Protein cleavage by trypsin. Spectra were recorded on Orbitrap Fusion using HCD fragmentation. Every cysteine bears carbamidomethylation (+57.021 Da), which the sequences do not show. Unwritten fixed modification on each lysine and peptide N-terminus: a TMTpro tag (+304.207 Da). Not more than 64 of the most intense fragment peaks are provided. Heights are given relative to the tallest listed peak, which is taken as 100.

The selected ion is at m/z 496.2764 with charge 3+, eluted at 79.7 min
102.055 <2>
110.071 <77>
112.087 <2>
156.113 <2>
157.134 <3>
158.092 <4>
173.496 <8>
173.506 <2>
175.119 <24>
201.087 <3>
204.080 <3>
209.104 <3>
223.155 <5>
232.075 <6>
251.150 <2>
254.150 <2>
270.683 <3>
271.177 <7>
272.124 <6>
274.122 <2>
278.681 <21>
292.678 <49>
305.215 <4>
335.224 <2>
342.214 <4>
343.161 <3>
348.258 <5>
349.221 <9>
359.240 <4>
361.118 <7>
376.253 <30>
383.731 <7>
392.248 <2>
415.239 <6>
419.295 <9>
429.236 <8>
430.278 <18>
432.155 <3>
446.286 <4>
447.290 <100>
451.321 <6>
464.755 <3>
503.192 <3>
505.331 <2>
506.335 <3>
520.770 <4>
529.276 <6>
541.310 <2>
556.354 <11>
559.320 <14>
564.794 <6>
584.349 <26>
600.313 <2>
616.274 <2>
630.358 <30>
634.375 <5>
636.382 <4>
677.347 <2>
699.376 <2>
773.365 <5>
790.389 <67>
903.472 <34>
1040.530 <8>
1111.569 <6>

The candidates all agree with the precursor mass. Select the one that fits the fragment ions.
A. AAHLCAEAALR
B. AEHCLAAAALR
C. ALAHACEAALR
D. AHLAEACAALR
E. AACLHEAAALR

AAHLCAEAALR, labeled A. How many b and y ions match? 20 for A, 8 for B, 12 for C, 10 for D and 13 for E.

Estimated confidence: 99%
Labelled peaks: immonium E at 102.055 | immonium H at 110.071 | immonium R-NH3 at 112.087 | y1-NH3 at 158.092 | y1 at 175.119 | internal AE at 201.087 | internal CA-CO at 204.080 | internal AH at 209.104 | internal HL-CO at 223.155 | internal CA at 232.075 | internal HL at 251.150 | y2-NH3 at 271.177 | internal AEA at 272.124 | internal LC at 274.122 | b3^2 at 292.678 | intact tag at 305.215 | y3-NH3 at 342.214 | internal AEAA at 343.161 | a1 at 348.258 | b4^2 at 349.221 | y3 at 359.240 | internal CAE at 361.118 | b1 at 376.253 | a2 at 419.295 | b5^2 at 429.236 | y4 at 430.278 | internal CAEA at 432.155 | b2 at 447.290 | b6^2 at 464.755 | y9^2 at 520.770 | b7^2 at 529.276 | y5-H2O at 541.310 | a3 at 556.354 | y5 at 559.320 | b8^2 at 564.794 | b3 at 584.349 | b9^2 at 600.313 | y6 at 630.358 | y7-NH3 at 773.365 | y7 at 790.389 | y8 at 903.472 | y9 at 1040.530 | y10 at 1111.569